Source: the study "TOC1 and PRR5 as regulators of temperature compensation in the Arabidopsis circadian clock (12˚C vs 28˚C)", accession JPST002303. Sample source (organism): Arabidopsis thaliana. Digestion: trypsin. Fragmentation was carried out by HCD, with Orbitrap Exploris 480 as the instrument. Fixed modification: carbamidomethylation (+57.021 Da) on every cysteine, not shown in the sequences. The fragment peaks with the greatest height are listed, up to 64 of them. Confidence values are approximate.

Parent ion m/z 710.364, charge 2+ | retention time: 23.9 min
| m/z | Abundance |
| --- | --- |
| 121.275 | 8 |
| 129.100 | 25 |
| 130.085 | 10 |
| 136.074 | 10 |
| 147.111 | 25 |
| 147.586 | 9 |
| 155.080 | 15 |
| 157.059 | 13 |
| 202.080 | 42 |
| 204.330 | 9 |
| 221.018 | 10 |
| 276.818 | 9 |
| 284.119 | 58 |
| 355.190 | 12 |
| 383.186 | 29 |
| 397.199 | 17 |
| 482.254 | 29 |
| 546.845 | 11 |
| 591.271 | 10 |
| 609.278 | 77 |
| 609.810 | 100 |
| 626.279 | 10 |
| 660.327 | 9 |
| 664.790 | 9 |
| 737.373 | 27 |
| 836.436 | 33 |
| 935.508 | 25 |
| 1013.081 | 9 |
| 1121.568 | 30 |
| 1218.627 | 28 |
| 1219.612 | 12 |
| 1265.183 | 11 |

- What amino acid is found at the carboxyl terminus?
  K, lysine.

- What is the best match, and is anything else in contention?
  SNPGEVVKPDSYK, 90%

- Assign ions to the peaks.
  129.100  y1-H2O
130.085  y1-NH3
136.074  Y immonium
147.111  y1
155.080  internal PG
202.080  b2
284.119  internal PGE
383.186  internal PGEV
397.199  y3
482.254  internal PGEVV
591.271  y5-H2O
609.278  y5
609.810  y11++
737.373  y6
836.436  y7
935.508  y8
1121.568  y10
1218.627  y11